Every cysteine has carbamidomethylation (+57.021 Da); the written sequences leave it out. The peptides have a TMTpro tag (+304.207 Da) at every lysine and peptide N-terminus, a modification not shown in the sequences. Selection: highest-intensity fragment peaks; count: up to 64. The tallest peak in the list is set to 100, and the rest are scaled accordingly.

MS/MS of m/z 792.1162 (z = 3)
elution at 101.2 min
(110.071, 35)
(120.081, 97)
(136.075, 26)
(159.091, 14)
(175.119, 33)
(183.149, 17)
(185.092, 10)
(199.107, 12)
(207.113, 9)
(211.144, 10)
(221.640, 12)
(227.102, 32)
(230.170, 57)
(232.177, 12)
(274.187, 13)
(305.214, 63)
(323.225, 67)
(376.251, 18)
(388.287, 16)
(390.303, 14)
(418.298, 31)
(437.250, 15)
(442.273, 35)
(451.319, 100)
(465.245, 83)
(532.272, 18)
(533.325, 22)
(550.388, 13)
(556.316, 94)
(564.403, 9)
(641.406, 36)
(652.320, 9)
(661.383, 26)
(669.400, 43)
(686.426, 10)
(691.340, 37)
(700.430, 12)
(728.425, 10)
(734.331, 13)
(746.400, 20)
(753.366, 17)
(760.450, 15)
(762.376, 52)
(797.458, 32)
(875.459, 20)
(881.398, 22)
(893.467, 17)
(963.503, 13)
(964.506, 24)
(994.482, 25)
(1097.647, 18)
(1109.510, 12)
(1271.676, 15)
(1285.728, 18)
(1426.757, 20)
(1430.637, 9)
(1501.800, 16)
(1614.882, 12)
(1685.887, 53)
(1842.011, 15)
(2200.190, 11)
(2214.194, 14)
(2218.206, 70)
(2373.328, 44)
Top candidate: IDGAVISESTPIAETIK, carrying a sodium ion in place of a proton (+21.982 Da) at an undetermined site
Reliability: 90%
Protein: Lamina-associated polypeptide 2, isoforms beta/delta/epsilon/gamma (Tmpo, Q61029)
Residues: 269-285
Taxon: Mus musculus
Interpreted peaks: 451.319 -> y1 | 305.214 -> intact tag | 418.298 -> b1 | 661.383 -> b4 | 533.325 -> b2 | 1285.728 -> y9 | 1097.647 -> y7 | 1501.800 -> y11 | 760.450 -> b5 | 1842.011 -> y15 | 390.303 -> a1 | 1614.882 -> y12 | 564.403 -> y2

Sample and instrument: Sample species: Mus musculus. Sample details: material: chondrocytes; extract: total protein (unenriched); fraction: 01. Digest: trypsin. Data acquired on Orbitrap Fusion Lumos.